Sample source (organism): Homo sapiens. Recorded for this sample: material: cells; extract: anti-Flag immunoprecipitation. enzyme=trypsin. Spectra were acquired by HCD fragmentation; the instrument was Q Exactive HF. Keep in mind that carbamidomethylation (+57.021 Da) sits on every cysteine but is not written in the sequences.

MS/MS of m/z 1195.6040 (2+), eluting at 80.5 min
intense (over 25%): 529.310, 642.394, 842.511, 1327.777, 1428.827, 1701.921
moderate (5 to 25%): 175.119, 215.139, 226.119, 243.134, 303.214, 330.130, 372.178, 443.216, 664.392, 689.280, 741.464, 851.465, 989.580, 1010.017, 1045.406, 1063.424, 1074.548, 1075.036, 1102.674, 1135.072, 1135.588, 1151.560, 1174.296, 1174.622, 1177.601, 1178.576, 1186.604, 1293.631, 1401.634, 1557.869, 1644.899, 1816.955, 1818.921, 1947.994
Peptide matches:
  IEEAMDGSETPQLFTVLPEKR (confidence 99%)
PTMs: none; Calculated mass: 2389.1835 Da; Precursor error: +4.1 ppm; Explained intensity: 87%; Bond coverage: 17 of 20; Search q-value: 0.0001; Species: Homo sapiens; Measured neutral mass: 2389.193 Da
Fragment annotation:
175.119: y1
215.139: a2
226.119: int(PQ)
243.134: b2
303.214: y2
330.130: int(EEA)
372.178: b3
443.216: b4
529.310: y4
642.394: y5
664.392: y11++
689.280: b6
741.464: y6
842.511: y7
851.465: y15++
989.580: y8
1010.017: y18++
1045.406: b10-H2O
1063.424: b10
1074.548: y19++
1102.674: y9
1186.604: p-H2O++
1327.777: y11
1401.634: b13
1428.827: y12
1557.869: y13
1644.899: y14
1701.921: y15
1816.955: y16
1947.994: y17